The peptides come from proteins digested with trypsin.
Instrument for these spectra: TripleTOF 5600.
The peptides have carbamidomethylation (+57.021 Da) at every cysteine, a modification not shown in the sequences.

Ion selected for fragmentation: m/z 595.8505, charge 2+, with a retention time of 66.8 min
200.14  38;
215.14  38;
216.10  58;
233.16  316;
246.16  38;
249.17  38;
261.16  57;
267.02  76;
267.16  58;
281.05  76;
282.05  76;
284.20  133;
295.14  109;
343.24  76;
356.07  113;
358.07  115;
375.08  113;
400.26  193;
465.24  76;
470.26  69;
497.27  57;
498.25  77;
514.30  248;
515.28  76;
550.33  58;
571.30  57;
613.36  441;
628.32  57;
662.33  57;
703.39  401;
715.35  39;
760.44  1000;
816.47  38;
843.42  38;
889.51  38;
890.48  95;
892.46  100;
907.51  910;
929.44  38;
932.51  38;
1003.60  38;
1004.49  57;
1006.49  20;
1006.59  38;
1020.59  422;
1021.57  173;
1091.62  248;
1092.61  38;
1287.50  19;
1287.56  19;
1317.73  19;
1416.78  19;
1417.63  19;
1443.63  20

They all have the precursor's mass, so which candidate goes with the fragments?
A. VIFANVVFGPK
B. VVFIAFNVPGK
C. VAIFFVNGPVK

VAIFFVNGPVK, labeled C. For the b and y ions, the match counts are 2 for A, 3 for B and 8 for C.

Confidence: 99%
Ions assigned:
y7	760.44
y8	907.51
y6	613.36
y9	1020.59
y10	1091.62
y5	514.30
y4	400.26
b3	284.20
y8-NH3	890.48
y5-NH3	497.27